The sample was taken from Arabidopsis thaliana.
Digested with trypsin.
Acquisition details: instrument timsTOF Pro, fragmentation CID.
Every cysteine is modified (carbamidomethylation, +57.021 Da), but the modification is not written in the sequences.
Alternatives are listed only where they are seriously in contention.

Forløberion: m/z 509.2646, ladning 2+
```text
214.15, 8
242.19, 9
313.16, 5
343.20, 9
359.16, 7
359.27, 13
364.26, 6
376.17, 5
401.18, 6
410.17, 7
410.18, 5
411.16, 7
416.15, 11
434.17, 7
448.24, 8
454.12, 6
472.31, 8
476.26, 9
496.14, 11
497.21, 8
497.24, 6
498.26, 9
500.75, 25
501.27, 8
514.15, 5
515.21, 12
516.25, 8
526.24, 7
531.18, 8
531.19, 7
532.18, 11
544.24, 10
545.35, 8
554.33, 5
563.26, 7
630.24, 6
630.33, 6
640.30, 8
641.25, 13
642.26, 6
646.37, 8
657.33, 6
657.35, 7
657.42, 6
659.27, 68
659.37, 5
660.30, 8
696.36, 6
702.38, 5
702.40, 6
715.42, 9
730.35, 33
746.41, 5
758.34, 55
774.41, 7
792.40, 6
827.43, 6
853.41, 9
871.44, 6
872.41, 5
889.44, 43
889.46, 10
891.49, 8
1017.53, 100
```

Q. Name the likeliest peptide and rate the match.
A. KDDNADVLK 0.99

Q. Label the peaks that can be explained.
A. y3 +VLK 359.27 | y7 774.41 | y8 +D 889.44 | b3 +KDD 359.16 | b5 +NA 544.24 | b6 +D 659.27 | b7 +V 758.34 | b8 +L 871.44 | y8-17 872.41 | b5-18 526.24 | b8-18 853.41 | a7 730.35 | prec-17^2+ 500.75 | prec 1017.53 | internal DDNA 416.15

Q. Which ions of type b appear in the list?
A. b3, b5, b6, b7 and b8.

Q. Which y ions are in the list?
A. y3, y7 and y8.

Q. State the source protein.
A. Adenylate kinase 4 (ADK1, O82514), residues 194 to 202 (shared; other genes: 1).

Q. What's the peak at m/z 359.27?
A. m/z 359.27 is y3: the last 3 residues (VLK), charge 1+.